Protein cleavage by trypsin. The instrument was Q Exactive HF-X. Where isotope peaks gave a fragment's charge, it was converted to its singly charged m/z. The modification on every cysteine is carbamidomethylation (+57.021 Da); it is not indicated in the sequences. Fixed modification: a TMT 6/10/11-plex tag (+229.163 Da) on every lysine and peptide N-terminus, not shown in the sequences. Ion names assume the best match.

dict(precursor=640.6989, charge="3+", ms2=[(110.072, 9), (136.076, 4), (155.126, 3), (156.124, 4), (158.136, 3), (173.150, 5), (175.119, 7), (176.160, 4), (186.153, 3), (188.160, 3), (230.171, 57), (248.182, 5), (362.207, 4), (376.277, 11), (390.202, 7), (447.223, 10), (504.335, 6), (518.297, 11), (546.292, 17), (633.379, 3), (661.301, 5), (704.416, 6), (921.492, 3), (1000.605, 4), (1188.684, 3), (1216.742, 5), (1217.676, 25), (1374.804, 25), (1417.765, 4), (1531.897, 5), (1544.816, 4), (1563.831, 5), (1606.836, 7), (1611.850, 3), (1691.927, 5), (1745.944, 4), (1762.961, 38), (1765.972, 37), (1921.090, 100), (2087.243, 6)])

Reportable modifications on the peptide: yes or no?
No, nothing to report.

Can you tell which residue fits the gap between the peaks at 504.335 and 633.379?
The residue matching the gap of 129.044 is glutamate (E), residue mass 129.043.

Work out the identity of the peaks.
ion	m/z
y1+ +K	376.277
y2+ +Q	504.335
y3+ +E	633.379
y4+ +A	704.416
y8+	1374.804
b1+ +C	390.202
b2+ +G	447.223
b3+ +V	546.292
b5+ +PK	1000.605
b10+	1544.816
a1+	362.207
a3+	518.297
cleaved tag	230.171

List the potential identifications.
CGVPKSEAEQK (confidence 0.99)

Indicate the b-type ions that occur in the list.
b1, b2, b3, b5 and b10.

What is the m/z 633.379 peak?
The ion y3+ gives the peak at m/z 633.379; it corresponds to the last 3 residues (EQK), charge 1+.

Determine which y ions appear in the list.
y1, y2, y3, y4 and y8.